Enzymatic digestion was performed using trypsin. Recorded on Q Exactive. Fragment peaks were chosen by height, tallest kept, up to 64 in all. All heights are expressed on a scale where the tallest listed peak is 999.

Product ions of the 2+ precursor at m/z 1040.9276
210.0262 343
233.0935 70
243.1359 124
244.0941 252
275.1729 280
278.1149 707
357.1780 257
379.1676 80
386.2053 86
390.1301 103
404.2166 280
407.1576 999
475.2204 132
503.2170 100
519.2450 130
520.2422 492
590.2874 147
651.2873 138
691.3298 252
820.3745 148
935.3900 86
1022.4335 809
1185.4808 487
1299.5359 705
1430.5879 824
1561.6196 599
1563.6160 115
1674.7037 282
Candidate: YNELMMNYSDETADEGAK (0.99)
Formula: C86H129N21O35S2
Precursor mass error: +0.2 ppm
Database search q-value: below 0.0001
Observed mass: 2079.841 Da
Stretches of unproven order: Y1-N2, G16-K18
Fragment ions: 407.1576 [b3], 1430.5879 [y13], 1022.4335 [y10], 278.1149 [b2], 1299.5359 [y12], 1561.6196 [y14], 520.2422 [b4], 1185.4808 [y11], 1674.7037 [y15], 275.1729 [y3], 404.2166 [y4], 357.1780 [int(NEL)], 244.0941 [int(NE)], 691.3298 [y7], 820.3745 [y8], 590.2874 [y6], 651.2873 [b5], 519.2450 [y5], 243.1359 [int(EL)], 390.1301 [b3-17], 503.2170 [b4-17], 935.3900 [y9], 386.2053 [y4-18], 379.1676 [a3]